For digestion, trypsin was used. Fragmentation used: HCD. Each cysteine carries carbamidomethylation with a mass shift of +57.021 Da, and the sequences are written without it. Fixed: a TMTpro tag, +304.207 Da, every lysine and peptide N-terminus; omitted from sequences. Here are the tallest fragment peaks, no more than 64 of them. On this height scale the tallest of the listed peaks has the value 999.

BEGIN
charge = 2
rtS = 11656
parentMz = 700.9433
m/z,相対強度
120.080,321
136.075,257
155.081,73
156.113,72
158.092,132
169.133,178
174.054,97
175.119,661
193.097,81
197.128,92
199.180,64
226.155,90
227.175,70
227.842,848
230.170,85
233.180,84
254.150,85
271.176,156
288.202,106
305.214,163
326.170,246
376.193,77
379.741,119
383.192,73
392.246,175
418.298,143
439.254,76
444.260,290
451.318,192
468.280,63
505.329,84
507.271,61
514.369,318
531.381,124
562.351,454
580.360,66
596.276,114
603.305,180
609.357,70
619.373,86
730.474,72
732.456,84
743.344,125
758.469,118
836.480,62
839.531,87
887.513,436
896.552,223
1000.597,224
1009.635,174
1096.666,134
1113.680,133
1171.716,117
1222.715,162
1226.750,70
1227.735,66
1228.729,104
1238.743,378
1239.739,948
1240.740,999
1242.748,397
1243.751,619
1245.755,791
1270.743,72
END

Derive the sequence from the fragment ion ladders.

The neutral mass calculated from the precursor m/z 700.9433 and charge 2+ is 1399.872 Da.

In the y series, reading runs from the C-terminus and begins at water plus a proton (19.018):
y1 175.119: +156.101 = R
y2 288.202: +113.083 = L/I
y4 514.369: +226.167 = a gap consistent with L/I + L/I
y(n) 839.531: +325.162 = a stretch that the mass alone does not identify
y(n) 896.552: +57.021 = G
y(n) 1009.635: +113.083 = L/I
Subtracting the last y ion from MH+: 391.24 = S with the terminal +304.21

Beginning at a proton (1.007), read the b ions from the N-terminus:
b1 392.246: +391.239 = S with the terminal +304.21
b2 505.329: +113.083 = L/I
b3 562.351: +57.022 = G
b5 758.469: +196.118 = possibly P + V (order not shown)
b6 887.513: +129.044 = E
b7 1000.597: +113.084 = L/I
b8 1113.680: +113.083 = L/I
Mass difference, last b ion to MH+ minus H2O: 269.19 = possibly L/I + R (order not shown)

Partial sequence: SLG<gap 196.118>ELLLR. Read L as L or I.

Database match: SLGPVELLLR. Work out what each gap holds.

196.118: PV, 196.121 by calculation
The peptide's calculated mass is 1399.872 Da.

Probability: 99%
Peak identities: [(175.12, "y1"), (288.20, "y2"), (514.37, "y4"), (839.53, "y7"), (896.55, "y8"), (1009.64, "y9"), (392.25, "b1"), (505.33, "b2"), (562.35, "b3"), (758.47, "b5"), (887.51, "b6"), (1000.60, "b7"), (1113.68, "b8"), (158.09, "y1-NH3"), (271.18, "y2-NH3"), (730.47, "a5"), (254.15, "int. GPV"), (326.17, "int. PVE"), (383.19, "int. GPVE"), (439.25, "int. PVEL"), (305.21, "cleaved tag")]